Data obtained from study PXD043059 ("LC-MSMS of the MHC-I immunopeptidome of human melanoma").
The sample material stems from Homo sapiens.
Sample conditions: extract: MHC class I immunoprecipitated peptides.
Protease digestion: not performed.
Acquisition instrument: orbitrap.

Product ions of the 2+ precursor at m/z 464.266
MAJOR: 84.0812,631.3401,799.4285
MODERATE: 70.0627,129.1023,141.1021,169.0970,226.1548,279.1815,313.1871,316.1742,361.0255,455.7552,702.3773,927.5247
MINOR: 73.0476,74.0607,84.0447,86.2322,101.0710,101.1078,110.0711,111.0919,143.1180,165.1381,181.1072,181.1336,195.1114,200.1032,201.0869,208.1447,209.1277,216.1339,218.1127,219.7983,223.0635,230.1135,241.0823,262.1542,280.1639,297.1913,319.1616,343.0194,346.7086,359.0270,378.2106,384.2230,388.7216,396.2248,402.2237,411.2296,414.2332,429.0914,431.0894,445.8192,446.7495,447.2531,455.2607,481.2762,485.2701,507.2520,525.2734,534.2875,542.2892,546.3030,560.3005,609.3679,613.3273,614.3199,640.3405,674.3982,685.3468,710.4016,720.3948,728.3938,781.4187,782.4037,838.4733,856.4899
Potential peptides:
* KPAPSKTQA (99%)
Modified residues: none
Matched intensity: 77%
Bond coverage: 8 of 8
Source protein: Activator of 90 kDa heat shock protein ATPase homolog 1 (AHSA1, O95433)
Residues: 189-197
Measured neutral mass: 926.517 Da
Order taken from the database: none
Labelled peaks: 218.1127 [y(2)], 319.1616 [y(3)], 447.2531 [y(4)], 534.2875 [y(5)], 631.3401 [y(6)], 316.1742 [y(6)++], 702.3773 [y(7)], 799.4285 [y(8)], 226.1548 [b(2)], 297.1913 [b(3)], 481.2762 [b(5)], 609.3679 [b(6)], 838.4733 [b(8)], 200.1032 [y(2)-H2O], 201.0869 [y(2)-NH3], 613.3273 [y(6)-H2O], 614.3199 [y(6)-NH3], 685.3468 [y(7)-NH3], 781.4187 [y(8)-H2O], 782.4037 [y(8)-NH3], 208.1447 [b(2)-H2O], 209.1277 [b(2)-NH3], 279.1815 [b(3)-H2O], 280.1639 [b(3)-NH3], 346.7086 [b(7)-H2O++], 411.2296 [b(8)-NH3++], 101.1078 [a(1)], 455.2607 [precursor-H2O++], 455.7552 [precursor-NH3++], 927.5247 [precursor], 141.1021 [int. PA-CO], 169.0970 [int. PA], 216.1339 [int. SK], 230.1135 [int. TQ], 313.1871 [int. PSK], 384.2230 [int. APSK], 414.2332 [int. PSKT], 542.2892 [int. PSKTQ], 74.0607 [T immonium], 84.0447 [Q-NH3 immonium], 84.0812 [K-NH3 immonium], 101.0710 [Q immonium]